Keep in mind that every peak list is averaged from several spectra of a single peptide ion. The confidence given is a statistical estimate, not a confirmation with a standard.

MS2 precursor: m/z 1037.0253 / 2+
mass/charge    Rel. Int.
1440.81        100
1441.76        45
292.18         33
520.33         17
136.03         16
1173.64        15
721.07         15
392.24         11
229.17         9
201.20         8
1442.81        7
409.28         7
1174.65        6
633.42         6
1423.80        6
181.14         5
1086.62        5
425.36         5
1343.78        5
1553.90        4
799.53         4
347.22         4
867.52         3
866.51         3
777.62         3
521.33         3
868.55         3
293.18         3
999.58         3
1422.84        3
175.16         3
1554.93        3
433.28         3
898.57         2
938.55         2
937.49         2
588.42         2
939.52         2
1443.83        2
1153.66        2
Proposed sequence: DIYQIPGISSTVNMEHIR, 99%
Elemental formula: C90H145N25O29S | Matched intensity: 78% | Residues whose order the peaks leave open: D1-I2, G7-I8, N13-E15, H16-I17
Fragment assignments:
mz,ion
136.03,imm(Y)
175.16,y1
201.20,a2
229.17,b2
392.24,b3
425.36,y3
520.33,b4
521.33,b4 13C
633.42,b5
721.07,y13²⁺
777.62,y14²⁺
799.53,y6
898.57,y7
999.58,y8
1086.62,y9
1173.64,y10
1174.65,y10 13C
1343.78,y12
1422.84,y13-H2O
1423.80,y13-NH3
1440.81,y13
1441.76,y13 13C
1553.90,y14
1554.93,y14 13C

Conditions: Organism: Zea mays. Spectra were acquired by HCD fragmentation. The fragment scans are low resolution (about ±0.5 m/z).